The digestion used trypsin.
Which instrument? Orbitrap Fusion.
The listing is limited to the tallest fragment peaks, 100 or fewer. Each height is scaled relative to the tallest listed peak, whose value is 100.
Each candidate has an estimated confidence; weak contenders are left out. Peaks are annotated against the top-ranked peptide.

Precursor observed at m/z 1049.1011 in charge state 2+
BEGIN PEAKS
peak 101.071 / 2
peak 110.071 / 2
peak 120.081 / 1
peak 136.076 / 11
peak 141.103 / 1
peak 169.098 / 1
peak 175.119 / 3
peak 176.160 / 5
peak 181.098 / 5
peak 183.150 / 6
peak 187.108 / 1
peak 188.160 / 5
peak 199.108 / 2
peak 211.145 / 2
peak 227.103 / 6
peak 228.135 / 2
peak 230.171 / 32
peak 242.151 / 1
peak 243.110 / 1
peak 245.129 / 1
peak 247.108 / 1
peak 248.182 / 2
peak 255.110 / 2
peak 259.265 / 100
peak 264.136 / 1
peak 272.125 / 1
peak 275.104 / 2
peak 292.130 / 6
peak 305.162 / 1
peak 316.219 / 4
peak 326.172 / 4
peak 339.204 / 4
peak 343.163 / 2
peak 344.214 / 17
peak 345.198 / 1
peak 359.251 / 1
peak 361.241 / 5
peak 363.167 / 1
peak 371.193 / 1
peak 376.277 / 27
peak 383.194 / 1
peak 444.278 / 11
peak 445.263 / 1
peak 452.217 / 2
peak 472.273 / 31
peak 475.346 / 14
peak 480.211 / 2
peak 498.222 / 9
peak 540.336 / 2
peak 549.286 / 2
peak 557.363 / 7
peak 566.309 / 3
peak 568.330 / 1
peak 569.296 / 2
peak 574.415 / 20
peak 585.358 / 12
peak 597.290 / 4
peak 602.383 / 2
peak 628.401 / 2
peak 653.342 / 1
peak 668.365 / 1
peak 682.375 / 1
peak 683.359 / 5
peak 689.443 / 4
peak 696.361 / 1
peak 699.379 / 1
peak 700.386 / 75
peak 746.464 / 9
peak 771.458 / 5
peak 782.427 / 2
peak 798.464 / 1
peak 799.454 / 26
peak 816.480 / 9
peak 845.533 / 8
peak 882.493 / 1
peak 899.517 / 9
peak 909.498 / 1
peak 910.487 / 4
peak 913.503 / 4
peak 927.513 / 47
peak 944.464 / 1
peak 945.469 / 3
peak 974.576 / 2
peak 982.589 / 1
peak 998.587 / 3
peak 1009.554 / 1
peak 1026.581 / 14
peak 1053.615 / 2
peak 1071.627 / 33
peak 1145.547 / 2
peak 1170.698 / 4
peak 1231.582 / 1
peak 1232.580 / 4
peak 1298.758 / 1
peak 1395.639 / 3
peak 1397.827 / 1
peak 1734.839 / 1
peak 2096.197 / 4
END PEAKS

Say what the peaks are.
y1 376.277 | y2 475.346 | y3 574.415 | y4 689.443 | y5 746.464 | y6 845.533 | y7 974.576 | y8 1071.627 | y9 1170.698 | y10 1298.758 | y11 1397.827 | b1 344.214 | b2 472.273 | b3 585.358 | b4 700.386 | b5 799.454 | b6 927.513 | b7 1026.581 | y1-NH3 359.251 | y8-H2O 1053.615 | b3-NH3 568.330 | b4-H2O 682.375 | b4-NH3 683.359 | b5-NH3 782.427 | b6-H2O 909.498 | b6-NH3 910.487 | b7-NH3 1009.554 | a1 316.219 | a2 444.278 | a3 557.363 | a5 771.458 | a6 899.517 | a7 998.587 | internal PE-CO 199.108 | internal PE 227.103 | internal VQ 228.135 | internal QI 242.151 | internal VGD 272.125 | internal VPE 326.172 | internal DVQ 343.163 | internal VGDV 371.193 | internal PEVG 383.194 | internal PEVGD 498.222 | internal PEVGDV 597.290 | imm Q 101.071 | cleaved tag 230.171

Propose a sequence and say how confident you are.
(+229.16)-NQIDVQVPEVGDVVK(+229.16) (confidence 99%)

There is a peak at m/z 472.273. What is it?
m/z 472.273 is due to b2, that is, the first 2 residues (NQ), charge 1+.

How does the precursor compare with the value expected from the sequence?
The mass error is -0.3 ppm, as the calculated m/z is 1049.1014.

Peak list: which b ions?
b1, b2, b3, b4, b5, b6 and b7.